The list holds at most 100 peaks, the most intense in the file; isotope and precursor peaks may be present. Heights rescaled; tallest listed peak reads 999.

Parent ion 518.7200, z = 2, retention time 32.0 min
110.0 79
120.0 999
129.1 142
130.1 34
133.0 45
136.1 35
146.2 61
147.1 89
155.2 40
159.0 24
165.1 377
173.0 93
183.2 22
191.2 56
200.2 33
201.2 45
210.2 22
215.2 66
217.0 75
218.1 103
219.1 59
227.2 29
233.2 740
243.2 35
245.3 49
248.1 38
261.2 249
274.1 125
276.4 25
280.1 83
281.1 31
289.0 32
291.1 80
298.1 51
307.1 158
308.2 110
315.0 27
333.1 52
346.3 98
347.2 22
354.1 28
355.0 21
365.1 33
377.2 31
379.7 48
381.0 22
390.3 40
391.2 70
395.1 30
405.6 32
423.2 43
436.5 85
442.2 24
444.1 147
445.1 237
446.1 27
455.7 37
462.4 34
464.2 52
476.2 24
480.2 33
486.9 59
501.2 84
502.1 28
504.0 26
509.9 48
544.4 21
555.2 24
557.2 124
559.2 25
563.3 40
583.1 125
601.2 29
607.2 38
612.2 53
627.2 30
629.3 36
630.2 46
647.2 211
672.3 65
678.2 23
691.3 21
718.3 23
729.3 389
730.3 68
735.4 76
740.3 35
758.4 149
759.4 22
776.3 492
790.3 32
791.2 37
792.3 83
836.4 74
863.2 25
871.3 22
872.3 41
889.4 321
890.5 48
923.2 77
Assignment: FC[Carbamidomethyl]GDLHC[Carbamidomethyl]K, probability 0.99
Modified residues: carbamidomethylation on C2 and carbamidomethylation on C7; Molecular formula: C43H65N13O13S2; Theoretical neutral mass: 1035.4266 Da; Mass error: -1.1 ppm; Bonds covered: 7 of 7; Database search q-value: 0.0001; Observed mass: 1035.425 Da; Order not shown by the fragments: none
Interpreted peaks:
y1 147.1
y2 307.1
y3 444.1
y4 557.2
y5 672.3
y6 729.3
y7 889.4
y7²⁺ 445.1
b3 365.1
b4 480.2
y1-H2O 129.1
y7-H2O 871.3
a2 280.1
immonium H 110.0
y7 13C 890.5

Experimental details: Sample: Salmonella phage SPN3US. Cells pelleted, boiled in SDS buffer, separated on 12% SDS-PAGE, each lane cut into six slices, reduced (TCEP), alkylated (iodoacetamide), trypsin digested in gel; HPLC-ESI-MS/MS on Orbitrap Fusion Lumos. Sample conditions: material: cells; medium: M9CA medium with glucose. The peptides result from digestion with trypsin. The measurements were made on Orbitrap Fusion Lumos. Expect fragment mass errors of up to 0.5 m/z.